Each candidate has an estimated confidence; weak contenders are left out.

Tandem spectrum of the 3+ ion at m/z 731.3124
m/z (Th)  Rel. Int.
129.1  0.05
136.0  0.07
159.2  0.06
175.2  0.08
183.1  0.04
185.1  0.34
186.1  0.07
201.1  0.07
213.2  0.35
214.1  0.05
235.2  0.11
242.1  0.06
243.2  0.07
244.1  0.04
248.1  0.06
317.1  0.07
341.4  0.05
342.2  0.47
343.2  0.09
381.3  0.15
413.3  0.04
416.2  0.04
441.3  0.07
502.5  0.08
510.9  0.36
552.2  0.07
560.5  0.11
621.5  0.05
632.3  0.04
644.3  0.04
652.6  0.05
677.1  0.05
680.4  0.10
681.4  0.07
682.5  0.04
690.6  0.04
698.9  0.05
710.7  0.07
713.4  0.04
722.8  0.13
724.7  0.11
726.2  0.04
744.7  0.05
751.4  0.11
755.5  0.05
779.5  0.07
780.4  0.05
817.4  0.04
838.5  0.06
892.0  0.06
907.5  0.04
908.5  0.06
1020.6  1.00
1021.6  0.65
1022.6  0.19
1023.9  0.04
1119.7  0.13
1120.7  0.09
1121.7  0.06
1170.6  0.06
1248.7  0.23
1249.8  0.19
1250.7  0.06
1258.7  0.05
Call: SC(+57.02)SVVSEWSGC(+57.02)DSPC(+57.02)LPHK
Reliability: 0.90
Mods: carbamidomethylation on C2, carbamidomethylation on C11 and carbamidomethylation on C15
Chemical formula: C90H138N26O32S3
Bonds covered: 6 of 18
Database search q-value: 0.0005
From protein: Micronemal protein 15 (MIC15, Q1PA41)
Taxon: Toxoplasma gondii
Observed mass: 2190.915 Da
Fragment matches: y3 at 381.3, y6 at 751.4, y7 at 838.5, y10 at 1170.6, y12++ at 722.8, b2 at 248.1, y1-H2O at 129.1, b3-H2O at 317.1, b4-H2O at 416.2, Imm-W at 159.2

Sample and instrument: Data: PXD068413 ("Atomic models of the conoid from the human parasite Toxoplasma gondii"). Sample origin: Toxoplasma gondii. Enzymatic digestion was performed using trypsin. MS instrument: Orbitrap Eclipse. Fragments were measured at unit resolution, so match them within 0.5 m/z.